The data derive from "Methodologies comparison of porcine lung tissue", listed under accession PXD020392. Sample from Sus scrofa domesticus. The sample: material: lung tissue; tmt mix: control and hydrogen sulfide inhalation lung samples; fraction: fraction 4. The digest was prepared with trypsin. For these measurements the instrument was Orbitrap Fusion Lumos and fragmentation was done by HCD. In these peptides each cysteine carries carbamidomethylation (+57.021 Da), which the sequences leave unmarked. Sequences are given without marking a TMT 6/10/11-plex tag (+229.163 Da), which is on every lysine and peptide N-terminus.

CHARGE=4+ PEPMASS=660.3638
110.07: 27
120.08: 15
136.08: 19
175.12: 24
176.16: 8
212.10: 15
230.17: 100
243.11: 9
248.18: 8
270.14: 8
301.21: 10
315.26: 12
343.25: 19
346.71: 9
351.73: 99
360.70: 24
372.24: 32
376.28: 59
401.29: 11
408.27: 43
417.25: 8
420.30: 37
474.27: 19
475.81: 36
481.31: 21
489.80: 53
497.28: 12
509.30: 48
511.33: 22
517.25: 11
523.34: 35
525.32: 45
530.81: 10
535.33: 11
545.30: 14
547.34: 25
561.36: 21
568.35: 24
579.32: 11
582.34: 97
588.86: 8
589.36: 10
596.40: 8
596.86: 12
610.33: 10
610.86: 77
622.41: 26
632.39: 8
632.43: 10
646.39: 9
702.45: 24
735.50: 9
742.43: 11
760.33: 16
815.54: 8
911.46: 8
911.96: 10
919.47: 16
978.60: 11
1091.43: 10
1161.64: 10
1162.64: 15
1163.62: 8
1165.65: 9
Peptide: AAHPNLNLFAAGHDGGMIVFK, probability 0.99
Modified residues: only the fixed ones
Theoretical neutral mass: 2637.4255 Da
Mass error: +0.2 ppm
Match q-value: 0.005
Observed mass: 2637.426 Da
Cleavage: one end was not made by the enzyme
Residues the ladder does not order: P4-N5, F9-M17
Interpreted peaks:
110.07: 27 = immonium H
120.08: 15 = immonium F
136.08: 19 = unknown
175.12: 24 = unknown
176.16: 8 = unknown
212.10: 15 = unknown
230.17: 100 = whole tag
243.11: 9 = unknown
248.18: 8 = unknown
270.14: 8 = unknown
301.21: 10 = b(1)
315.26: 12 = unknown
343.25: 19 = unknown
346.71: 9 = unknown
351.73: 99 = unknown
360.70: 24 = b(5)++
372.24: 32 = b(2)
376.28: 59 = y(1)
401.29: 11 = unknown
408.27: 43 = unknown
417.25: 8 = b(6)++
420.30: 37 = unknown
474.27: 19 = b(7)++
475.81: 36 = unknown
481.31: 21 = a(3)
489.80: 53 = unknown
497.28: 12 = unknown
509.30: 48 = b(3)
511.33: 22 = unknown
517.25: 11 = unknown
523.34: 35 = y(2)
525.32: 45 = unknown
530.81: 10 = b(8)++
535.33: 11 = unknown
545.30: 14 = unknown
547.34: 25 = unknown
561.36: 21 = unknown
568.35: 24 = unknown
579.32: 11 = unknown
582.34: 97 = unknown
588.86: 8 = unknown
589.36: 10 = unknown
596.40: 8 = unknown
596.86: 12 = unknown
610.33: 10 = unknown
610.86: 77 = unknown
622.41: 26 = y(3)
632.39: 8 = unknown
632.43: 10 = unknown
646.39: 9 = unknown
702.45: 24 = unknown
735.50: 9 = y(4)
742.43: 11 = unknown
760.33: 16 = unknown
815.54: 8 = unknown
911.46: 8 = unknown
911.96: 10 = unknown
919.47: 16 = unknown
978.60: 11 = unknown
1091.43: 10 = unknown
1161.64: 10 = unknown
1162.64: 15 = unknown
1163.62: 8 = unknown
1165.65: 9 = unknown